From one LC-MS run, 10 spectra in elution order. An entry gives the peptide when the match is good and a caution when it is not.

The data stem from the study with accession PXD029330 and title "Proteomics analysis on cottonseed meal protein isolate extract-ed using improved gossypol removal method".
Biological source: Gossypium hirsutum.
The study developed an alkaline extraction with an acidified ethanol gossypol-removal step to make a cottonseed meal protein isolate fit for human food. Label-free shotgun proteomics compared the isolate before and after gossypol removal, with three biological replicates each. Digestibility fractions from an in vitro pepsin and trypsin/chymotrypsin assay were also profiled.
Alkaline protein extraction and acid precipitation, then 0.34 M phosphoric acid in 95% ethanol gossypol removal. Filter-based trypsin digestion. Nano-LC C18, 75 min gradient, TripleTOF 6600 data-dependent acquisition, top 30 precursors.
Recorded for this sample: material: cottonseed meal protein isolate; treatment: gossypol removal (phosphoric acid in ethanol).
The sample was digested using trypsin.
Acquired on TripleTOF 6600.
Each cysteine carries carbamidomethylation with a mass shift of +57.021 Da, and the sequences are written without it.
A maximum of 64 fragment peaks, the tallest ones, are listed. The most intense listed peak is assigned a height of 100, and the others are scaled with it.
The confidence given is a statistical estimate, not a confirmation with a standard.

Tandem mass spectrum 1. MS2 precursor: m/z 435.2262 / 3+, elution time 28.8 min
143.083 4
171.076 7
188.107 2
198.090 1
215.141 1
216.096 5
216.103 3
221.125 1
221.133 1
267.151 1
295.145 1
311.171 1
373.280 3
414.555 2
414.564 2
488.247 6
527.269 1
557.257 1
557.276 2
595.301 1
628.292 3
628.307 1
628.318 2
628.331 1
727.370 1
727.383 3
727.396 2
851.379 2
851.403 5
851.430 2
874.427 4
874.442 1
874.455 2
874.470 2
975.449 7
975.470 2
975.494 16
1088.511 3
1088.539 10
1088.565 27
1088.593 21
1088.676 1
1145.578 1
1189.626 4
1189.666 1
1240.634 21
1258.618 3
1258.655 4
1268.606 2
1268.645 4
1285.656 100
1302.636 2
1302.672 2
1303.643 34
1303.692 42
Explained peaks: no assignments
Match: unknown

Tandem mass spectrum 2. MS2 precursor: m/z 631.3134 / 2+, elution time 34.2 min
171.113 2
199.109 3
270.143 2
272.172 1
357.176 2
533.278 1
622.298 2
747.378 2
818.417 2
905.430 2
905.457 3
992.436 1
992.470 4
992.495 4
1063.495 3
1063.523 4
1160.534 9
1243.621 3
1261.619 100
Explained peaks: y2 +PR (272.172), y4 +FN (533.278), y6 +DV (747.378), y7 +A (818.417), y8 +S (905.457), y9 +S (992.470), y10 +A (1063.523), b2 +TP (199.109), b3 +A (270.143), b4 +S (357.176), a2 (171.113), precursor-H2O(2+) (622.298), precursor (1261.619)
Match: TPASSADVFNPR (almost certain)
Backbone bonds with an ion: 7 of 11; Residues the ladder does not order: T1-P2, D7-V8, F9-N10, P11-R12

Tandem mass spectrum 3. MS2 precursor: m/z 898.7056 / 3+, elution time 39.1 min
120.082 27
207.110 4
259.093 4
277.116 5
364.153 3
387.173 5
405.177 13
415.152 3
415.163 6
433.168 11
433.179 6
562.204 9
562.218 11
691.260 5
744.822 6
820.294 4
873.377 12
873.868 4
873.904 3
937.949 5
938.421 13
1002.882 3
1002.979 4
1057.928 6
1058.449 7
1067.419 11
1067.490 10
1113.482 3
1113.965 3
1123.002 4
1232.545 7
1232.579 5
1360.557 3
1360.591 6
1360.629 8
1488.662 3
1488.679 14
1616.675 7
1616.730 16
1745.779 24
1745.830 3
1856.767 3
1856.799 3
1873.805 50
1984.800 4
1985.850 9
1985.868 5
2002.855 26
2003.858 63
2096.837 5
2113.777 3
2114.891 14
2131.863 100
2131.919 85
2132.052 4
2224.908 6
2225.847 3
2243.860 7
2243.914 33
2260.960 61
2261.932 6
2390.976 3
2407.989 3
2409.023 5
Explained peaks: y9 (1232.545), y10 +Q (1360.591), y11 +Q (1488.662), y12 +Q (1616.730), y13 +E (1745.779), y13(2+) (873.377), y15 +EE (2003.858), y17 +EE (2261.932), y18 +F (2409.023), b4 (433.168), b5 +E (562.218), b6 +E (691.260), b7 +E (820.294), y14-H2O (1856.799), y15-H2O (1985.850), y16-H2O (2114.891), y16-H2O(2+) (1057.928), y16-NH3(2+) (1058.449), y17-H2O (2243.914), y18-H2O (2390.976), b4-H2O (415.163), a4 (405.177), imm F (120.082)
Match: (pyro)-QSSFEEEEEQQQEQEQEEERR (almost certain)
Backbone bonds with an ion: 10 of 20; Residues the ladder does not order: Q1-S3, E13-R21

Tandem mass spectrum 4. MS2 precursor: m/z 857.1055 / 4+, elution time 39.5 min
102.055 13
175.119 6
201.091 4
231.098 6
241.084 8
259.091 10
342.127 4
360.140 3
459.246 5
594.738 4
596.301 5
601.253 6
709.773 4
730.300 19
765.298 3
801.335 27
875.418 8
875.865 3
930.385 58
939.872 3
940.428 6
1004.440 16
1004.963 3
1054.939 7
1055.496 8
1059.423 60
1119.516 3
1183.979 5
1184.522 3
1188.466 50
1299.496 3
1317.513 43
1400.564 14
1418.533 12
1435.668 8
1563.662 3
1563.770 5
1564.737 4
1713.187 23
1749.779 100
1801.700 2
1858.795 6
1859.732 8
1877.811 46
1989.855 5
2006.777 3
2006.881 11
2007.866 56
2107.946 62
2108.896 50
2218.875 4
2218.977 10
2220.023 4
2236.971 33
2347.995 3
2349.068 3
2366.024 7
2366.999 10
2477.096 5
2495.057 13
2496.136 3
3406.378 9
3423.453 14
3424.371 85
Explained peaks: y1 +R (175.119), y3 +FH (459.246), y4 +H (596.301), y11 (1435.668), y14 +GEQ (1749.779), y16 +EE (2007.866), y16(2+) (1004.440), y17 +T (2108.896), y19 +EE (2366.999), b5 (601.253), b6 +E (730.300), b7 +A (801.335), b8 +E (930.385), b9 +E (1059.423), b10 +E (1188.466), b10(2+) (594.738), b11 +E (1317.513), b12 +T (1418.533), b12(2+) (709.773), y16-H2O (1989.855), b11-H2O (1299.496), b12-H2O (1400.564), b13-H2O(2+) (765.298), int(ET) (231.098), int(EE-H2O) (241.084), int(EE) (259.091), int(EET-H2O) (342.127), int(EET) (360.140), imm E (102.055)
Match: GEREEEAEEEETEEGEQEQSHNPFHFHR (highly likely)
Backbone bonds with an ion: 13 of 27; Residues the ladder does not order: G1-E5, G15-Q17, E18-F24, F26-H27

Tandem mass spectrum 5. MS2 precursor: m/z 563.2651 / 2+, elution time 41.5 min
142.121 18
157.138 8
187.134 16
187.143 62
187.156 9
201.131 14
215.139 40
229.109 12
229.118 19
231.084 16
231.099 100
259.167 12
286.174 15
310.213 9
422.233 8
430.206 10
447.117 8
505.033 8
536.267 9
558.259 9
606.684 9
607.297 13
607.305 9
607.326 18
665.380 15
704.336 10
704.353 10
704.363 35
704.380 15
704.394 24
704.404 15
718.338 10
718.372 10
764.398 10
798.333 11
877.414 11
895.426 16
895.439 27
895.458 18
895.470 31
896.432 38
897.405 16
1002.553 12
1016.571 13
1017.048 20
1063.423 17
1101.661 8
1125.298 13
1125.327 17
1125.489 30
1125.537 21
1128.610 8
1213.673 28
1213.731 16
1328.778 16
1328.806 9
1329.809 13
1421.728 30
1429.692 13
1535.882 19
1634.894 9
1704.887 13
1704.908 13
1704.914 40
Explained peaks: y2 +PD (231.099), y7 (798.333), y8 +V (897.405), b2 +VE (229.118), b7 (764.398), b8 +M (895.439), b8-H2O (877.414)
Match: VEVDAHLMPD (more likely than not)

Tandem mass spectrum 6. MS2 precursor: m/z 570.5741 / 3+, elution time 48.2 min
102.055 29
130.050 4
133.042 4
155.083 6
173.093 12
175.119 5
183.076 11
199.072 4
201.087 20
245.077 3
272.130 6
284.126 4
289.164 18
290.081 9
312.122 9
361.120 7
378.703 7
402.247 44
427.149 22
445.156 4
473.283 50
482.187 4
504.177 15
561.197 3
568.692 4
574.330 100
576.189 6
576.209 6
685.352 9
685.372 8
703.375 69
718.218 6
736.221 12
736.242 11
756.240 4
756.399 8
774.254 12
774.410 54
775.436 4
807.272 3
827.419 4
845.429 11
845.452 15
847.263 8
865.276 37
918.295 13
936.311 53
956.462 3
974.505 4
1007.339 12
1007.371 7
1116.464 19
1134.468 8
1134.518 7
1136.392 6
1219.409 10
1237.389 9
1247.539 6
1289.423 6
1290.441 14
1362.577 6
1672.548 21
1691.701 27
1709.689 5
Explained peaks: y1 +R (175.119), y2 +N (289.164), y3 +L (402.247), y4 +A (473.283), y5 +T (574.330), y6 +E (703.375), y7 +A (774.410), y8 +A (845.452), y9 +E (974.505), y10 +C (1134.518), b2 +EA (201.087), b4 +ED (445.156), b5 +M (576.189), b6 +C (736.221), b7 +E (865.276), b8 +A (936.311), b9 +A (1007.339), b10 +E (1136.392), y2-NH3 (272.130), y6-H2O (685.372), y7-H2O (756.399), y7-H2O(2+) (378.703), y9-H2O (956.462), y11-H2O (1247.539), y12-H2O (1362.577), b2-H2O (183.076), b3-H2O (312.122), b4-H2O (427.149), b6-H2O (718.218), b7-H2O (847.263), b8-H2O (918.295), b11-H2O (1219.409), b12-H2O (1290.441), a1 (102.055), a2 (173.093), int(ED) (245.077), int(CE) (290.081), int(CEA) (361.120), imm C(cam) (133.042)
Match: EAEDMCEAAETALNR (almost certain)
Backbone bonds with an ion: 12 of 14; Source protein: 2S albumin seed storage protein (LOC107959765, A0A1U8PKJ6); Position in protein: 112-126; Protein's organism: Gossypium hirsutum; Residues the ladder does not order: E1-A2, E3-D4

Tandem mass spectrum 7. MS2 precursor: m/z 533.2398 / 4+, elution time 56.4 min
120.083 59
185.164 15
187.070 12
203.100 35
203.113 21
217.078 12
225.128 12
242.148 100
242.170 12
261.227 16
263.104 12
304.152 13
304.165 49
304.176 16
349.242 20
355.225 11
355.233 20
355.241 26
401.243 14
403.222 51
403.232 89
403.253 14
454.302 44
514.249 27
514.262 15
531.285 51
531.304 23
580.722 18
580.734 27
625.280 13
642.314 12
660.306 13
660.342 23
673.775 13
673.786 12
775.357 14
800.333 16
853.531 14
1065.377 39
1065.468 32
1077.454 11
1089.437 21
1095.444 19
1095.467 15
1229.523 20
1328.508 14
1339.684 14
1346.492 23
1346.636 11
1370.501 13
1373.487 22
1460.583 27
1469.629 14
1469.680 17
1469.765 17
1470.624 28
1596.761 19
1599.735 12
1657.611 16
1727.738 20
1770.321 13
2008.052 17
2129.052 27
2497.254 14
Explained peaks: no assignments
Match: no confident match

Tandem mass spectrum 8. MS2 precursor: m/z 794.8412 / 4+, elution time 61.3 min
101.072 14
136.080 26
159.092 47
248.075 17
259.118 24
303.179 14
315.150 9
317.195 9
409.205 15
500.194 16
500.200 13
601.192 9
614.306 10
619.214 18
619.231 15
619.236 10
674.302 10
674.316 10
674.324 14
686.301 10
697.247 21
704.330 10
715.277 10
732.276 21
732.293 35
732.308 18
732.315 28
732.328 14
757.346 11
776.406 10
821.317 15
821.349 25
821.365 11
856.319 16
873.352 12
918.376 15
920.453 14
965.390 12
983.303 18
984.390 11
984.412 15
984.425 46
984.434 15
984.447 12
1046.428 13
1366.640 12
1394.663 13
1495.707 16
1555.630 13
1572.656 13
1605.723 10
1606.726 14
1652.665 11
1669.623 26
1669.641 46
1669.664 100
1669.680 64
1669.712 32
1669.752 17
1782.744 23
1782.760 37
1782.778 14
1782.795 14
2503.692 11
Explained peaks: y3 +AGR (303.179), y6 +NEQ (674.324), y7 +M(ox) (821.365), y8 +Y (984.425), y12 (1572.656), y13 +P (1669.680), y14 +L (1782.760), b5 (619.214), b6 +I (732.293), b7 +W (918.376), b8 +Q (1046.428), y12-NH3 (1555.630), y13-NH3 (1652.665), b5-H2O (601.192), b6-NH3 (715.277), int(PNCQ) (500.194), imm Q (101.072), imm W (159.092)
Match: SCQDQIWQQGYLPNCQWYM(ox)NEQAGR (highly likely)
Backbone bonds with an ion: 11 of 24; Source protein: 2S albumin seed storage protein (LOC107959765, A0A1U8PKJ6); Position in protein: 40-64; Protein's organism: Gossypium hirsutum; Residues the ladder does not order: S1-Q5, Q9-Y11, N14-W17, N20-Q22, A23-R25

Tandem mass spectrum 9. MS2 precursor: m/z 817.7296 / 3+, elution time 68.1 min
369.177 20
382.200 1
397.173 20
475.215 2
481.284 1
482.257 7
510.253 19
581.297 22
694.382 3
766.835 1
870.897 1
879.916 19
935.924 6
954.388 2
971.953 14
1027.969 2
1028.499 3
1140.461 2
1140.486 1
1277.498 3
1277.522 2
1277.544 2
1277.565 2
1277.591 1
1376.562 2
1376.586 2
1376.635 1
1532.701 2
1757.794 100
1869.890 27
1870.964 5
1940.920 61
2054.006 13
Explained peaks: y8 (954.388), y9 +W (1140.461), y10 +H (1277.522), y11 +V (1376.586), y13 +GV (1532.701), y13(2+) (766.835), y15 +PQ (1757.794), b4 (397.173), b5 +I (510.253), b6 +A (581.297), b7 +L (694.382), y15-NH3(2+) (870.897), a4 (369.177), a5 (482.257)
Match: (pyro)-QGDIIALPQGVVHWSYNDGNER (highly likely)
Backbone bonds with an ion: 9 of 21; Residues the ladder does not order: Q1-I4, P8-Q9, G10-V11, S15-R22

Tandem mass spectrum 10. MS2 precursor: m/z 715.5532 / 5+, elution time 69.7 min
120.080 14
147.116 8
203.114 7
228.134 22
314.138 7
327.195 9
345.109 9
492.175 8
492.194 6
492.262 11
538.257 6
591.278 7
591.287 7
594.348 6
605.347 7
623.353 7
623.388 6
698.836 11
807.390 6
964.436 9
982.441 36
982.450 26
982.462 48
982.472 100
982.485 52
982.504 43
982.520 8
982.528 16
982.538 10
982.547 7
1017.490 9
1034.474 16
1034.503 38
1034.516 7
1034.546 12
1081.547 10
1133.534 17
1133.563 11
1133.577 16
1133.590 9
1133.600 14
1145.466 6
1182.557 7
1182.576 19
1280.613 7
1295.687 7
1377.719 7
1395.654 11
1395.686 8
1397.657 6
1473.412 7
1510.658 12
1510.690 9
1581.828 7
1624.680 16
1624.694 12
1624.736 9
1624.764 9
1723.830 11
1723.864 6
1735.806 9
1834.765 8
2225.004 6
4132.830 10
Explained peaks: y8 (982.485), y9 +V (1081.547), y10 +T (1182.576), y11 +L (1295.687), b2 +VQ (228.134), b10 (1034.503), b11 +V (1133.563), b12 +F (1280.613), b13 +D (1395.654), b14 +D (1510.690), b15 +N (1624.736), b16 +V (1723.830), b10-NH3 (1017.490), b18-NH3(2+) (982.441), int(FDDN) (492.175), imm F (120.080)
Match: VQVVNHNGDAVFDDNVEQGQLLTVPQNFAFMK (highly likely)
Backbone bonds with an ion: 12 of 31; Residues the ladder does not order: V1-Q2, V3-A10, E17-L21, P25-K32